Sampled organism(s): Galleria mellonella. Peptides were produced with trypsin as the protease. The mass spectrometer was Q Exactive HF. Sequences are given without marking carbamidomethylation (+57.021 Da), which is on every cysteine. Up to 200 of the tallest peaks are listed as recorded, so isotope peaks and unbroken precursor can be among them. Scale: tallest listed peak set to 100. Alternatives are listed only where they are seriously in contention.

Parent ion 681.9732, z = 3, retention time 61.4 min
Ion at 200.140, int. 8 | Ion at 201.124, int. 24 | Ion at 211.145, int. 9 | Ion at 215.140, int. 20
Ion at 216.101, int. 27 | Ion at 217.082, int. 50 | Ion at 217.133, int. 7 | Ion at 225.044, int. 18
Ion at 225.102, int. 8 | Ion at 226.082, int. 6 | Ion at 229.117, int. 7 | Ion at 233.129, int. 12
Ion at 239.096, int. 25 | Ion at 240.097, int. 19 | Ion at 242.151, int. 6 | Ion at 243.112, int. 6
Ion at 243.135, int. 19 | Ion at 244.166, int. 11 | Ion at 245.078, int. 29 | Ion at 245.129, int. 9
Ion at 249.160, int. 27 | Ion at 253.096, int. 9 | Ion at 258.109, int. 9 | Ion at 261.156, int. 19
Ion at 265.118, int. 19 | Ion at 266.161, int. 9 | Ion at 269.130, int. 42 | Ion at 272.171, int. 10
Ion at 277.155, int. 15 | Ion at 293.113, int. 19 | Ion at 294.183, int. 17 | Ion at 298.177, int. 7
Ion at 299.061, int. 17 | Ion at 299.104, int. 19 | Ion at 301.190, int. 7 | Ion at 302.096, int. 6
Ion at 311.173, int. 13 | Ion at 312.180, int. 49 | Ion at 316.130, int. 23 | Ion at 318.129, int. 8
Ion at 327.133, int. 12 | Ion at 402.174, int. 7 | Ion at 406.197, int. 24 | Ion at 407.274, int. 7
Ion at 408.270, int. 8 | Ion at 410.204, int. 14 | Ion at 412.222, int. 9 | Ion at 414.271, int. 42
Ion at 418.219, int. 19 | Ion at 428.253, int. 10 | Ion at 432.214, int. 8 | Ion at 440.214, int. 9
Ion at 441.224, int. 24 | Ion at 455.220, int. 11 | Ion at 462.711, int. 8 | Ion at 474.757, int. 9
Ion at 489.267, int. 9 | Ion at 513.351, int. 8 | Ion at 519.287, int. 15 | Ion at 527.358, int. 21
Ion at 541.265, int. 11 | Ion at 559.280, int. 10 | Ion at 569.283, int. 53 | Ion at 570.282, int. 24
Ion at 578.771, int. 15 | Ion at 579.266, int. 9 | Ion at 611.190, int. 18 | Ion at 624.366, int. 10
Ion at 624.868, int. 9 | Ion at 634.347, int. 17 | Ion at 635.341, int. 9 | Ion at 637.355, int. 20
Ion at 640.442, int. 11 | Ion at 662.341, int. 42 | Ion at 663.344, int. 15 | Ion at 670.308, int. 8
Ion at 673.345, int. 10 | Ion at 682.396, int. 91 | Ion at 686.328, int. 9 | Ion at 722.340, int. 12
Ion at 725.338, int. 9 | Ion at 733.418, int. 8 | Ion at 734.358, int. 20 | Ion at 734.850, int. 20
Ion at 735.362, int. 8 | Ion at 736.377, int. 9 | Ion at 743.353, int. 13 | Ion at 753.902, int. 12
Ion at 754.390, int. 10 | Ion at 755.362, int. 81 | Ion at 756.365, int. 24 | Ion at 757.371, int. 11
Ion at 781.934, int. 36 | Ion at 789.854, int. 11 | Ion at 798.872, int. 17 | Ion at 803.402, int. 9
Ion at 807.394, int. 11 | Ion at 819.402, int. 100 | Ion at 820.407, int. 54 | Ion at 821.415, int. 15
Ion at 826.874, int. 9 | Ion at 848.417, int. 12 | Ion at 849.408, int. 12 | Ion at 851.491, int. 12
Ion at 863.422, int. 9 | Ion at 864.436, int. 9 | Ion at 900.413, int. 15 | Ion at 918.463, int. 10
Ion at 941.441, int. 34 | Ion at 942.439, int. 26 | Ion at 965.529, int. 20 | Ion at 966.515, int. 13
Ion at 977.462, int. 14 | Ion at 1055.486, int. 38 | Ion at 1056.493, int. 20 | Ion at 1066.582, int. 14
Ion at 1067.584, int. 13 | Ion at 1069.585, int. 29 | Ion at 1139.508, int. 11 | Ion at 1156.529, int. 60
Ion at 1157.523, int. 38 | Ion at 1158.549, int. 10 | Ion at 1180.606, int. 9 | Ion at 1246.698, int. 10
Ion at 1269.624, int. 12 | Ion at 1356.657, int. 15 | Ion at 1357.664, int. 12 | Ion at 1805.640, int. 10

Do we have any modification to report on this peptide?
No reportable modification.

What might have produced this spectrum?
DEWEQSITNWWQEHR
P(correct): 99%

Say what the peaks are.
y2 = 312.180 | y3 = 441.224 | y4 = 569.283 | y5 = 755.362 | y6 = 941.441 | y7 = 1055.486 | y8 = 1156.529 | y8^2+ = 578.771 | y9 = 1269.624 | y10 = 1356.657 | y13^2+ = 900.413 | b2 = 245.078 | y6-NH3^2+ = 462.711 | y8-NH3 = 1139.508 | y10-NH3^2+ = 670.308 | y11-NH3^2+ = 734.358 | y12-NH3^2+ = 798.872 | a2 = 217.082 | y4 isotope = 570.282 | y5 isotope = 756.365 | y5 2nd isotope = 757.371 | y6 isotope = 942.439 | y7 isotope = 1056.493 | y8 isotope = 1157.523 | y10 isotope = 1357.664